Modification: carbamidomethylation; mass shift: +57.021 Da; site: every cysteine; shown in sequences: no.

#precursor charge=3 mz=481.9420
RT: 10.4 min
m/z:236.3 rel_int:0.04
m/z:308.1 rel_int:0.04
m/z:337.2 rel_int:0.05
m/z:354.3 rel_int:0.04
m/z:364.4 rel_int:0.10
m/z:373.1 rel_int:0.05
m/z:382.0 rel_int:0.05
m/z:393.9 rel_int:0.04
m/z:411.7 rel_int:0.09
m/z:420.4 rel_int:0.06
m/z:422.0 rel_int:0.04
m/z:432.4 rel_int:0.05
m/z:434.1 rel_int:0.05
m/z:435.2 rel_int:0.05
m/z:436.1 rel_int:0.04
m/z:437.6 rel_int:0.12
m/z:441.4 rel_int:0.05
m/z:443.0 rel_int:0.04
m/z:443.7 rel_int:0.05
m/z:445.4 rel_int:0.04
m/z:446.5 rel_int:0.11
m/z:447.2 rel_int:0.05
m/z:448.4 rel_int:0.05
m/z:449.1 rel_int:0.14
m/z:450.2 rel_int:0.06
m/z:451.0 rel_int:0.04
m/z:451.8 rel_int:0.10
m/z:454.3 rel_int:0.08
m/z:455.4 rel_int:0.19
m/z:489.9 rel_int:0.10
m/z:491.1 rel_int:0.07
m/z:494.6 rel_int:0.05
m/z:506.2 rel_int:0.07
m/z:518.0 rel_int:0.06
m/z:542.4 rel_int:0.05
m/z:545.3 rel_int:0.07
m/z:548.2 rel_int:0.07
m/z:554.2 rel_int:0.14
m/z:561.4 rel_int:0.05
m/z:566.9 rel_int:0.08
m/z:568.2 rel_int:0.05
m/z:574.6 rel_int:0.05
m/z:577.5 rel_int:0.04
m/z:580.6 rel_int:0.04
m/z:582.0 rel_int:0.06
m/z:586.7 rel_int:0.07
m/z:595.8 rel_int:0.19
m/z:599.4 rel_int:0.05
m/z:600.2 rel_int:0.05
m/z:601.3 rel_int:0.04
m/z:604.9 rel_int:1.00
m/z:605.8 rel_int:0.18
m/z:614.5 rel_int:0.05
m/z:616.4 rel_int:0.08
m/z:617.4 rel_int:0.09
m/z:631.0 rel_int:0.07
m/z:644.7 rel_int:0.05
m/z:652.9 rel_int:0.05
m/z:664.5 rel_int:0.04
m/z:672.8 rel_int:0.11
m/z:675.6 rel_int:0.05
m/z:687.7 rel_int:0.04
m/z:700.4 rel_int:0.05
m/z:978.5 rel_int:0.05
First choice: VK(+8)TESSEALK(+8)AEK(+8)
P(correct): 0.99
PTMs: a heavy SILAC label on K2, a heavy SILAC label on K10 and a heavy SILAC label on K13
Formula: C42[13C]18H106N10[15N]6O23
Precursor mass error: -0.1 ppm
Bond coverage: 5 of 12
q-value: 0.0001
From protein: Microtubule-associated protein 1A (MAP1A, P78559)
Protein positions: 380-392
Taxon: Homo sapiens
Precursor neutral mass: 1442.804 Da
Residues the ladder does not order: S6-K13
Assignments:
| m/z | ion |
|---|---|
| 604.9 | y11++ |
| 595.8 | y11-H2O++ |
| 449.1 | y12+++ or b4-NH3 |
| 554.2 | y10++ |
| 672.8 | y12++ |
| 446.5 | y8++ |
| 489.9 | y9++ |
| 411.7 | b8-H2O++ |
| 978.5 | y9 |
| 236.3 | b2 |

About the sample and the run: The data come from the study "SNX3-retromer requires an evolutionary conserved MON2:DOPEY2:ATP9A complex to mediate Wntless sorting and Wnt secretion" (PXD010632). The analysed material came from Homo sapiens. Conditions of this sample: strain: RPE-1; material: cell lysate; extract: GFP nanotrap immunoprecipitation; silac channels: GFP (light), GFP-SNX3 (medium), GFP-SNX12 (heavy). Proteolysis was carried out with trypsin. Which instrument and fragmentation? LTQ Orbitrap Velos and CID. The fragment scans are low resolution (about ±0.5 m/z).